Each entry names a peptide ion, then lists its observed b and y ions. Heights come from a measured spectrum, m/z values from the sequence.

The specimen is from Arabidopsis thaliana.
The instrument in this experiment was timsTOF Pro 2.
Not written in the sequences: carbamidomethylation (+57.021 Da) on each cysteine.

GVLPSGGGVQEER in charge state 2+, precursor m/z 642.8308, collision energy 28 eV
270.181 / 0.52 (b(3)) | 304.162 / 0.69 (y(2)) | 511.287 / 0.50 (b(6)) |
561.263 / 0.97 (y(4)) | 660.331 / 0.50 (y(5)) | 774.374 / 0.84 (y(7)) |
831.396 / 0.38 (y(8)) | 852.457 / 0.35 (b(10)) | 918.428 / 1.00 (y(9)) |
1015.480 / 0.30 (y(10))

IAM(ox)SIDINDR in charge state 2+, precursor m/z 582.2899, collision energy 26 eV
332.164 / 0.84 (b(3)) | 404.189 / 0.52 (y(3)) | 517.273 / 1.00 (y(4)) |
532.280 / 0.70 (b(5)) | 632.300 / 0.90 (y(5)) | 745.384 / 0.18 (y(6)) |
832.416 / 0.16 (y(7))

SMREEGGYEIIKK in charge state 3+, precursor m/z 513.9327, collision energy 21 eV
275.208 / 0.30 (y(2)) | 374.158 / 0.78 (b(7) 2+) | 501.376 / 0.62 (y(4)) |
504.223 / 0.60 (b(4)) | 630.419 / 0.64 (y(5)) | 633.266 / 1.00 (b(5)) |
661.359 / 0.96 (y(11) 2+) | 690.288 / 0.55 (b(6)) | 697.343 / 0.52 (b(12) 2+) |
747.309 / 0.47 (b(7)) | 793.482 / 0.67 (y(6)) | 907.525 / 0.90 (y(8)) |
910.372 / 0.53 (b(8))

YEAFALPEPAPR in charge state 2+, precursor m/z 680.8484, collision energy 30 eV
293.113 / 0.16 (b(2)) | 364.150 / 0.93 (b(3)) | 440.262 / 0.78 (y(4)) |
569.304 / 1.00 (y(5)) | 582.256 / 0.91 (b(5)) | 666.357 / 0.95 (y(6)) |
695.340 / 0.67 (b(6)) | 779.441 / 0.67 (y(7)) | 850.478 / 0.38 (y(8)) |
997.547 / 0.81 (y(9)) | 1068.584 / 0.51 (y(10))

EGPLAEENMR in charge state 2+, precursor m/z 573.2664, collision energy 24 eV
397.208 / 0.62 (b(4)) | 420.202 / 0.93 (y(3)) | 468.245 / 0.43 (b(5)) |
549.245 / 0.57 (y(4)) | 678.288 / 0.64 (y(5)) | 726.330 / 0.39 (b(7)) |
749.325 / 0.87 (y(6)) | 862.409 / 1.00 (y(7)) | 1016.483 / 0.38 (y(9))

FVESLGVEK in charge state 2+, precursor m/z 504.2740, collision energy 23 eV
276.155 / 0.56 (y(2)) | 432.245 / 0.27 (y(4)) | 545.329 / 0.32 (y(5)) |
632.361 / 0.27 (y(6)) | 732.393 / 0.33 (b(7)) | 761.404 / 1.00 (y(7)) |
860.472 / 0.30 (y(8))

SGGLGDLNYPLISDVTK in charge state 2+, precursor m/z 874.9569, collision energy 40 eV
372.188 / 1.00 (b(5)) | 487.215 / 0.36 (b(6)) | 549.288 / 0.50 (y(5)) |
600.299 / 0.88 (b(7)) | 662.372 / 0.55 (y(6)) | 714.342 / 0.76 (b(8)) |
775.456 / 0.36 (y(7)) | 872.509 / 0.64 (y(8)) | 877.405 / 0.42 (b(9)) |
1035.572 / 0.39 (y(9)) | 1087.542 / 0.53 (b(11)) | 1149.615 / 0.27 (y(10)) |
1200.626 / 0.61 (b(12)) | 1434.747 / 0.78 (y(13))

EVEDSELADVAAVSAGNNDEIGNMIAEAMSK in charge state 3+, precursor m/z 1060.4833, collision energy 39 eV
365.185 / 0.38 (y(3)) | 436.222 / 0.53 (y(4)) | 560.220 / 0.40 (b(5)) |
565.265 / 0.36 (y(5)) | 582.791 / 0.94 (y(11) 2+) | 636.302 / 0.60 (y(6)) |
689.262 / 0.69 (b(6)) | 749.386 / 0.34 (y(7)) | 802.346 / 0.61 (b(7)) |
873.384 / 0.62 (b(8)) | 880.427 / 0.44 (y(8)) | 882.898 / 0.82 (y(17) 2+) |
926.414 / 0.57 (y(18) 2+) | 994.470 / 0.33 (y(9)) | 1011.467 / 1.00 (y(20) 2+) |
1051.491 / 0.40 (y(10)) | 1087.479 / 0.85 (b(10)) | 1158.516 / 0.23 (b(11)) |
1229.553 / 0.35 (b(12)) | 1310.615 / 0.05 (y(26) 2+) | 1328.622 / 0.17 (b(13)) |
1354.131 / 0.96 (y(27) 2+) | 1408.645 / 0.27 (y(13)) | 1415.654 / 0.25 (b(14))

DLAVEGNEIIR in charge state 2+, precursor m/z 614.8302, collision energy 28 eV
229.118 / 0.96 (b(2)) | 300.155 / 0.84 (b(3)) | 399.224 / 0.76 (b(4)) |
530.330 / 0.73 (y(4)) | 644.373 / 0.07 (y(5)) | 701.394 / 0.88 (y(6)) |
830.437 / 1.00 (y(7)) | 929.505 / 0.52 (y(8)) | 1000.542 / 0.27 (y(9))

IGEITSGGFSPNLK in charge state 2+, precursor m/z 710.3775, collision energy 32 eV
471.293 / 0.72 (y(4)) | 601.319 / 0.16 (b(6)) | 705.393 / 1.00 (y(6)) |
762.414 / 0.72 (y(7)) | 819.436 / 0.26 (y(8)) | 906.468 / 0.80 (y(9)) |
1007.516 / 0.62 (y(10))